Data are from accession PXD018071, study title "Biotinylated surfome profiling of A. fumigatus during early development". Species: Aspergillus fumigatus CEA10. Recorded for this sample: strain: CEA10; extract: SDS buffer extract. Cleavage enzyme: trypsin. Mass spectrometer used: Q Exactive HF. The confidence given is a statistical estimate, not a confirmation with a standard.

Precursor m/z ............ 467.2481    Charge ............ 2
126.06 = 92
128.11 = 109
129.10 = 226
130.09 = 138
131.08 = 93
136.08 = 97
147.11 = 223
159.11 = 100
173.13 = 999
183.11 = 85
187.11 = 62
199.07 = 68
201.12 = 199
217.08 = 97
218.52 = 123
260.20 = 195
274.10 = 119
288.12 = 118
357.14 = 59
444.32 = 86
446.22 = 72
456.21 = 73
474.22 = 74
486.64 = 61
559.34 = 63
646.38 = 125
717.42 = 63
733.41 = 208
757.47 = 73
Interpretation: ESASDALLK (confidence 99%)
PTMs: none; Theoretical neutral mass: 932.4815 Da; Precursor mass error: +0.2 ppm; Explained intensity: 39%; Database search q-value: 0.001; Protein: 50S ribosomal subunit protein L15 (AFUB_011390, B0XQW4); Taxon: Aspergillus fumigatus; Precursor neutral mass: 932.482 Da
Explained peaks:
y1-H2O	129.10
y1-NH3	130.09
y1	147.11
b2-H2O	199.07
b2	217.08
y2	260.20
internal ASD	274.10
b3	288.12
b4-H2O	357.14
y4	444.32
y5	559.34
y6	646.38
y7	717.42